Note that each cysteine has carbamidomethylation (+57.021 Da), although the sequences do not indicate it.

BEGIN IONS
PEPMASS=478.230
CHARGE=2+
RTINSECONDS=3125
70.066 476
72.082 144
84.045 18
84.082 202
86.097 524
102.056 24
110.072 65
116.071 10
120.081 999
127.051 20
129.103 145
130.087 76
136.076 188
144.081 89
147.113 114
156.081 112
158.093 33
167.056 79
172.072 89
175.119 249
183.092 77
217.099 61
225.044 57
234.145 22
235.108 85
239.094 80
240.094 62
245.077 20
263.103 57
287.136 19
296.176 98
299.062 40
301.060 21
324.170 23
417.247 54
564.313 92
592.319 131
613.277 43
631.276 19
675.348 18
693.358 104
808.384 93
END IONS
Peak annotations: imm. F 120.08 | imm. L/I 86.10 | y1 175.12 | y5 693.36 | y6 808.38 | y4 564.31 | a2 235.11 | b2 263.10 | y3 417.25 | y1-NH3 158.09 | imm. E 102.06 | internal DE 245.08 | y2-NH3 287.14 | y5-H2O 675.35 | imm. E-H2O 84.05
Rank 1: FDEFLER [99%]
Modifications: none | Share of listed intensity explained: 48% | Cleavages seen: 5 of 6 | Order not fixed by the main ion series: L5-E6

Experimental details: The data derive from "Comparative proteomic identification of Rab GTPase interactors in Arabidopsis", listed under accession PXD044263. The sample was sourced from Arabidopsis thaliana. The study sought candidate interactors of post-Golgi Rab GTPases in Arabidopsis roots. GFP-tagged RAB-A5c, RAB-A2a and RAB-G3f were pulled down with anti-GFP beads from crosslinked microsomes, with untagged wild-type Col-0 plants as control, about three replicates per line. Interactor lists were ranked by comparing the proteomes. Experimental condition: strain: Col-0; material: roots; treatment: naphthyl acetic acid; dose: 5 µM; time: 3 days after treatment (17 days growth); medium: 0.3x Murashige and Skoog, 1% sucrose, liquid; extract: anti-GFP co-immunoprecipitation of crosslinked microsomes. Proteins were digested with trypsin. The spectra were recorded on Q Exactive.